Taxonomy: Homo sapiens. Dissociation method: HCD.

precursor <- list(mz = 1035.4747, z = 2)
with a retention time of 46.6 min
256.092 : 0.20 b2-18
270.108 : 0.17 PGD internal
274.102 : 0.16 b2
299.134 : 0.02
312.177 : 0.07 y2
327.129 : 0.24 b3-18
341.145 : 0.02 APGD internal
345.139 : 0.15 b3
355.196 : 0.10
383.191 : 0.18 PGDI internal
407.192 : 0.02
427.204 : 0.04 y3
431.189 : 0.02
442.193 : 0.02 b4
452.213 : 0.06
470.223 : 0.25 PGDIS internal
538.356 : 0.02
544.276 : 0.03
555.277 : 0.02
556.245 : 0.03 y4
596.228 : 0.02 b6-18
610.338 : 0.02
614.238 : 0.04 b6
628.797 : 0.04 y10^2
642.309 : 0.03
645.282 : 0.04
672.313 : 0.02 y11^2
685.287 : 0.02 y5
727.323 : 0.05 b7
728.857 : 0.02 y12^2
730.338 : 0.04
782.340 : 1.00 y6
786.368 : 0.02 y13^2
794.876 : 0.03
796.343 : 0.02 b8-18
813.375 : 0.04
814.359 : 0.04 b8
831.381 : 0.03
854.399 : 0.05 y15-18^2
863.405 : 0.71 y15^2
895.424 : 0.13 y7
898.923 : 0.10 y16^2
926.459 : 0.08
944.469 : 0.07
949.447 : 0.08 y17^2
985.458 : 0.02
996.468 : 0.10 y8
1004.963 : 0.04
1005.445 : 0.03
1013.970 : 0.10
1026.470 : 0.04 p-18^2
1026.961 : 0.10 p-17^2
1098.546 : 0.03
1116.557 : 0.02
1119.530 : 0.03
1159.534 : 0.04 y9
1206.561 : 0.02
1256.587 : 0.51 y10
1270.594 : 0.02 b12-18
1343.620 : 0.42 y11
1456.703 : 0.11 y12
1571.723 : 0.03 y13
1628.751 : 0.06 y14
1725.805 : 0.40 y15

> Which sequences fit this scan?
(carb)-ETAPGDISPYTIPEEDRH 99%

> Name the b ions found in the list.
b2, b3, b4, b6, b7 and b8.

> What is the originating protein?
Importin-7 (IPO7, O95373), residues 72 to 89.

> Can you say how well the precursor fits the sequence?
Calculated m/z 1035.4742 implies an error of +0.5 ppm.